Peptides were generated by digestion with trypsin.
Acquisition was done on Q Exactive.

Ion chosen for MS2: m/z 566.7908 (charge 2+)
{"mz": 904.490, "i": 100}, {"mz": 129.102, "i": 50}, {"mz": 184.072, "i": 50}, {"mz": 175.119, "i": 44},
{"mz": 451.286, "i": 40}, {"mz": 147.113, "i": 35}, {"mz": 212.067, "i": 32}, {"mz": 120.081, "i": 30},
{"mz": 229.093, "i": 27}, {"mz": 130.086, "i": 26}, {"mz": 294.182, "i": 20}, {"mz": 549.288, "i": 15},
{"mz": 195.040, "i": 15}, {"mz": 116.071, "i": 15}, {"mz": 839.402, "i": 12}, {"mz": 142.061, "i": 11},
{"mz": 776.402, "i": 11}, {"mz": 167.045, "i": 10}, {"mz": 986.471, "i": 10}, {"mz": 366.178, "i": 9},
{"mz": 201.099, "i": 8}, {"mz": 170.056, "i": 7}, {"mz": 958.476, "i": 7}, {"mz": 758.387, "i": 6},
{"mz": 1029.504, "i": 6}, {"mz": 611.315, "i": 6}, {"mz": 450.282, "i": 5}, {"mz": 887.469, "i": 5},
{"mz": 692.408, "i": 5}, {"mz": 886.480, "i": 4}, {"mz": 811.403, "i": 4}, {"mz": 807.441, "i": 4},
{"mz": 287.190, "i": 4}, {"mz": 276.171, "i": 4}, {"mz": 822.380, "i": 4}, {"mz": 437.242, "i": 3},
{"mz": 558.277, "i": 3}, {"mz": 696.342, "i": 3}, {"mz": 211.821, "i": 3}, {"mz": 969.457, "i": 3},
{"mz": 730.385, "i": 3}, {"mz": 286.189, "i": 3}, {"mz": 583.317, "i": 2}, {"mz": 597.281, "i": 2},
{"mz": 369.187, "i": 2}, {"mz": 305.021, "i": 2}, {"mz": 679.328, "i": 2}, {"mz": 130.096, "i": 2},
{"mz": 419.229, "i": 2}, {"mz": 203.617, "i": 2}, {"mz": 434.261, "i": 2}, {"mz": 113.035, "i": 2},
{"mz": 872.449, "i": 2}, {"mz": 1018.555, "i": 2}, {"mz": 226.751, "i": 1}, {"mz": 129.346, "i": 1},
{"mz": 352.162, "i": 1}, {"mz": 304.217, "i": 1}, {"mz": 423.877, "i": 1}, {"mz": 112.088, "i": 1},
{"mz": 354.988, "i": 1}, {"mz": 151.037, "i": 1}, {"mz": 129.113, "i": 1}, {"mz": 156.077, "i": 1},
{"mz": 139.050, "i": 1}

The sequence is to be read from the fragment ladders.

The precursor at m/z 566.7908, charge 2+, has a neutral mass of 1131.567 Da.

Start at 19.018 (water plus a proton) and follow the y series from the C-terminus:
y1 147.113: +128.095 = K
y2 294.182: +147.069 = F
y3 437.242: +143.060 = E(+14.02)
y5 692.408: +255.166 = maybe R + V; order not shown
y6 807.441: +115.033 = D
y7 904.490: +97.049 = P
Gap from the last y ion to MH+: 228.08 = maybe M + P, or N + N; order not shown

Series: b; read from: N-terminus; start: a proton (1.007):
b2 229.093: +228.086 = maybe M + P, or N + N; order not shown
b 597.281: +368.188 = a gap, left open
b 696.342: +99.061 = V
b 839.402: +143.060 = E(+14.02)
b 986.471: +147.069 = F
Spacing between the final b ion and MH+ minus water: 128.09 = K

Across the two ladders, b 597.281 to the complement of y 692.408: 156.11 = R

From these steps alone: [228.086 Da]PDRVE[+14.0157]FK.

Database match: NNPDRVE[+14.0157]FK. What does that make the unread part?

NN weighs 228.086, for the gap of 228.086.
Its calculated mass is 1131.567 Da, and the precursor gives 1131.567.

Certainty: 90%
Assigned peaks:
147.11: y1
294.18: y2
437.24: y3
692.41: y5
807.44: y6
904.49: y7
229.09: b2
597.28: b5
696.34: b6
839.40: b7
986.47: b8
129.10: y1-H2O
130.09: y1-NH3
276.17: y2-H2O
419.23: y3-H2O
886.48: y7-H2O
887.47: y7-NH3
212.07: b2-NH3
822.38: b7-NH3
201.10: a2
811.40: a7
958.48: a8
558.28: precursor-NH3^2
369.19: int. PDR
611.32: int. PDRVE[+14.0157]
758.39: int. PDRVE[+14.0157]F
112.09: R-NH3 immonium
120.08: F immonium
129.11: R immonium